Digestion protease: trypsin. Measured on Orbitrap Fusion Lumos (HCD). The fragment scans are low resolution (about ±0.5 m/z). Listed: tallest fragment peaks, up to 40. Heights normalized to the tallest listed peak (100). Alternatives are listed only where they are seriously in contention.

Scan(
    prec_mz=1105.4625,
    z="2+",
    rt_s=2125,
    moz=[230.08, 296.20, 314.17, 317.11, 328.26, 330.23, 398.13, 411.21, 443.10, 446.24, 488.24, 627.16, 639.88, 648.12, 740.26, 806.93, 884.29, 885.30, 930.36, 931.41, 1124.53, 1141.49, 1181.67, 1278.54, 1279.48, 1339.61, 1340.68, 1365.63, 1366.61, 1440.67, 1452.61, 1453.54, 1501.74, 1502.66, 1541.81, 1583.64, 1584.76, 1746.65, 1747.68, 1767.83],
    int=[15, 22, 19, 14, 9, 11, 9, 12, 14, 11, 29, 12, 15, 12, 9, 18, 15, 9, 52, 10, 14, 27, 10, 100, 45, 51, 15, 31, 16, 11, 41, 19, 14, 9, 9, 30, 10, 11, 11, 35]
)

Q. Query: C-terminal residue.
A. The residue is arginine (R).

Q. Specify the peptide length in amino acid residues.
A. Number of residues: 19.

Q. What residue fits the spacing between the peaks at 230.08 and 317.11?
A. For a gap of 87.03, the match is serine (S), with residue mass 87.03.

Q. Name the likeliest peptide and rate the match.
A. TQSFYMSSPGPSEYC(+57.02)PSER, 99%

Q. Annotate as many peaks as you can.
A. {"b2": 230.08, "b3": 317.11, "b4-H2O": 446.24, "y4": 488.24, "b5": 627.16, "y11^2": 639.88, "y5": 648.12, "b6-H2O": 740.26, "y9": 1124.53, "y10": 1181.67, "y11": 1278.54, "y11 13C": 1279.48, "y12": 1365.63, "y12 13C": 1366.61, "y13": 1452.61, "y13 13C": 1453.54, "y14": 1583.64, "y14 13C": 1584.76, "y15": 1746.65, "y15 13C": 1747.68}

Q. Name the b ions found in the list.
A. b2, b3 and b5.

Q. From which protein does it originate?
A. Protein spire homolog 1 (SPIRE1, Q08AE8, Homo sapiens), residues 733 to 751.

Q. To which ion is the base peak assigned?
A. You are looking at y11 at m/z 1278.54, which corresponds to the last 11 residues (PGPSEYCPSER), charge 1+.

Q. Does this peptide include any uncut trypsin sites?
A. None.